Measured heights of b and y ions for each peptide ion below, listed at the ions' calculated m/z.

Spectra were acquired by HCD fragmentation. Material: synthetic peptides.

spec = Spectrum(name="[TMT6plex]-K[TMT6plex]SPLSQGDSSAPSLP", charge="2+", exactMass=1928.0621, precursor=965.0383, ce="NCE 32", mzs=np.array([116.071,229.155,413.239,484.277,587.428,636.372,674.460,679.888,723.404,758.922,807.449,850.965,907.507,971.629,1099.688,1156.709,1271.736,1358.768,1445.800,1516.837]), intensities=np.array([0.040,0.080,0.200,0.020,0.070,0.410,0.070,0.160,0.500,1.000,0.110,0.640,0.290,0.020,0.030,0.020,0.070,0.030,0.070,0.190]), label=["y(1)+","y(2)+","y(4)+","y(5)+","b(1)+","b(8)++","b(2)+","b(9)++","b(10)++","b(11)++","b(12)++","b(13)++","b(14)++","b(5)+","b(6)+","b(7)+","b(8)+","b(9)+","b(10)+","b(11)+"])

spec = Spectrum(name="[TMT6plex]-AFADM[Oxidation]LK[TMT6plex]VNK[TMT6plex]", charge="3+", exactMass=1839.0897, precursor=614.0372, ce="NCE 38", mzs=np.array([301.207,376.276,448.276,473.826,490.319,519.313,530.368,589.387,603.886,626.362,634.340,661.399,675.896,696.918,732.918,770.452,781.375,946.645]), intensities=np.array([0.846,0.461,0.369,0.292,0.554,0.215,0.261,0.446,0.246,0.092,1.000,0.046,0.046,0.046,0.062,0.046,0.031,0.046]), label=["b(1)+","y(1)+","b(2)+","y(4)++","y(2)+","b(3)+","y(5)++","y(3)+","y(6)++","b(7)++","b(4)+","y(7)++","b(8)++","y(8)++","b(9)++","y(9)++","b(5)+","y(4)+"])

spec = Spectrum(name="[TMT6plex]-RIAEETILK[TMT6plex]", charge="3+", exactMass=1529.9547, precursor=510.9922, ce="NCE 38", mzs=np.array([193.639,245.184,285.700,350.221,376.276,386.271,414.742,465.266,489.360,521.808,570.393,578.350,602.444,699.435,703.492,828.478,832.534,929.525,961.577,1042.609,1145.698,1155.693]), intensities=np.array([0.040,0.020,0.030,0.180,0.620,0.030,0.330,0.380,1.000,0.220,0.020,0.090,0.230,0.050,0.160,0.070,0.060,0.130,0.010,0.060,0.010,0.030]), label=["b(1)++","y(2)++","b(3)++","b(4)++","y(1)+","b(1)+","b(5)++","b(6)++","y(2)+","b(7)++","b(3)+","b(8)++","y(3)+","b(4)+","y(4)+","b(5)+","y(5)+","b(6)+","y(6)+","b(7)+","y(8)+","b(8)+"])

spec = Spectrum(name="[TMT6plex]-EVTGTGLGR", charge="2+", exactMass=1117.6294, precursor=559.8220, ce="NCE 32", mzs=np.array([175.119,359.213,458.281,559.329,560.315,616.350,661.363,717.398,760.431,774.419,887.504,944.525]), intensities=np.array([0.040,0.050,0.030,0.140,1.000,0.020,0.050,0.030,0.070,0.100,0.050,0.050]), label=["y(1)+","b(1)+","b(2)+","b(3)+","y(6)+","b(4)+","y(7)+","b(5)+","y(8)+","b(6)+","b(7)+","b(8)+"])

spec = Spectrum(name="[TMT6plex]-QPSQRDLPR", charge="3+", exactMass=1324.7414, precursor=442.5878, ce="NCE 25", mzs=np.array([175.119,272.172,358.229,385.256,392.725,413.740,471.254,484.767,500.283,527.796,542.314,576.322]), intensities=np.array([0.230,0.130,0.370,0.450,0.030,0.080,1.000,0.210,0.160,0.440,0.120,0.110]), label=["y(1)+","y(2)+","b(1)+","y(3)+","y(6)++","b(5)++","b(6)++","y(8)++","y(4)+","b(7)++","b(3)+","b(8)++"])

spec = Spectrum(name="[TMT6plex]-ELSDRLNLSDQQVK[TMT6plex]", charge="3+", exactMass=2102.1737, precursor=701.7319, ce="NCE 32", mzs=np.array([359.213,376.276,415.732,472.297,475.344,585.838,603.403,629.354,637.369,674.356,686.867,715.420,731.461,750.896,814.926,816.449,846.488,864.460,872.991,933.520,1273.731,1372.727]), intensities=np.array([0.045,0.318,0.045,0.045,0.136,0.057,0.114,0.045,0.023,0.159,1.000,0.216,0.409,0.091,0.136,0.045,0.045,0.159,0.114,0.080,0.045,0.045]), label=["b(1)+","y(1)+","b(5)++","b(2)+","y(2)+","b(8)++","y(3)+","b(9)++","y(9)++","b(4)+","b(10)++","y(10)++","y(4)+","b(11)++","b(12)++","y(12)++","y(5)+","b(13)++","y(13)++","y(6)+","y(9)+","b(10)+"])

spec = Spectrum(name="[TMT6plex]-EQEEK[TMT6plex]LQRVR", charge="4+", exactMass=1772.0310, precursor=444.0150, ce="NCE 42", mzs=np.array([175.119,215.648,274.187,279.677,336.219,343.568,359.213,386.582,429.596,430.288,472.282,487.271,500.624,514.848,551.811,558.347,608.353,616.314,643.891,671.431,672.382,707.920,745.357]), intensities=np.array([1.000,0.020,0.300,0.050,0.040,0.160,0.610,0.140,0.040,0.050,0.100,0.670,0.030,0.030,0.360,0.090,0.050,0.560,0.040,0.030,0.080,0.080,0.260]), label=["y(1)+","y(3)++","y(2)+","y(4)++","y(5)++","y(6)+++","b(1)+","y(7)+++","y(8)+++","y(3)+","y(9)+++","b(2)+","b(8)+++","y(6)++","b(5)++","y(4)+","b(6)++","b(3)+","y(8)++","y(5)+","b(7)++","y(9)++","b(4)+"])

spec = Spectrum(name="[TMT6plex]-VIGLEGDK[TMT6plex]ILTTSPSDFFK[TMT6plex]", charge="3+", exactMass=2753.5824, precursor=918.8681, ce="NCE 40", mzs=np.array([329.239,376.276,442.323,485.266,499.344,523.344,612.428,635.892,670.413,692.434,741.471,748.976,785.440,798.492,799.500,850.024,872.472,893.540,913.519,921.542,969.524,985.582,1007.567,1043.096,1056.556,1072.088,1128.630,1157.141,1157.604,1213.683,1258.652,1270.777,1371.736,1383.861,1484.820,1496.945]), intensities=np.array([1.000,0.600,0.390,0.010,0.370,0.330,0.220,0.450,0.610,0.280,0.210,0.200,0.120,0.050,0.120,0.040,0.090,0.040,0.440,0.120,0.410,0.010,0.030,0.080,0.170,0.020,0.020,0.030,0.130,0.040,0.130,0.050,0.090,0.030,0.030,0.020]), label=["b(1)+","y(1)+","b(2)+","y(6)++","b(3)+","y(2)+","b(4)+","b(8)++","y(3)+","b(9)++","b(5)+","b(10)++","y(4)+","b(6)+","b(11)++","b(12)++","y(5)+","b(13)++","b(7)+","y(12)++","y(6)+","b(15)++","y(14)++","b(16)++","y(7)+","y(15)++","y(16)++","y(17)++","y(8)+","y(18)++","y(9)+","b(8)+","y(10)+","b(9)+","y(11)+","b(10)+"])

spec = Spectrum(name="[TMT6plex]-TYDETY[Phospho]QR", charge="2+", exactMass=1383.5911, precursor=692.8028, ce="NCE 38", mzs=np.array([175.119,303.178,331.218,494.281,546.207,609.308,647.255,738.351,776.297,839.398,891.324,1054.388,1082.428,1210.487]), intensities=np.array([0.920,0.120,0.460,0.170,0.110,1.000,0.280,0.400,0.300,0.310,0.120,0.180,0.100,0.180]), label=["y(1)+","y(2)+","b(1)+","b(2)+","y(3)+","b(3)+","y(4)+","b(4)+","y(5)+","b(5)+","y(6)+","y(7)+","b(6)+","b(7)+"])

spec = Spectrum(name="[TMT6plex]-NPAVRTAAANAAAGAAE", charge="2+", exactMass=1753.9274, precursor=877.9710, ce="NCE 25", mzs=np.array([148.060,219.098,344.213,347.156,418.193,441.266,489.230,512.303,541.319,560.267,598.341,611.371,633.859,669.378,674.310,704.897,706.368,733.407,745.348,767.473,768.926,804.444,816.385,939.557,1010.594,1081.632,1195.674,1266.712,1337.749,1411.729]), intensities=np.array([0.030,0.070,0.250,0.030,0.070,0.010,0.020,0.010,0.020,0.020,0.020,0.030,0.070,0.180,0.020,0.380,0.020,0.300,0.020,0.020,0.980,1.000,0.020,0.020,0.020,0.030,0.010,0.020,0.040,0.080]), label=["y(1)+","y(2)+","b(1)+","y(4)+","y(5)+","b(2)+","y(6)+","b(3)+","b(9)++","y(7)+","b(10)++","b(4)+","b(11)++","b(12)++","y(8)+","b(13)++","y(16)++","b(14)++","y(9)+","b(5)+","b(15)++","b(16)++","y(10)+","b(7)+","b(8)+","b(9)+","b(10)+","b(11)+","b(12)+","y(16)+"])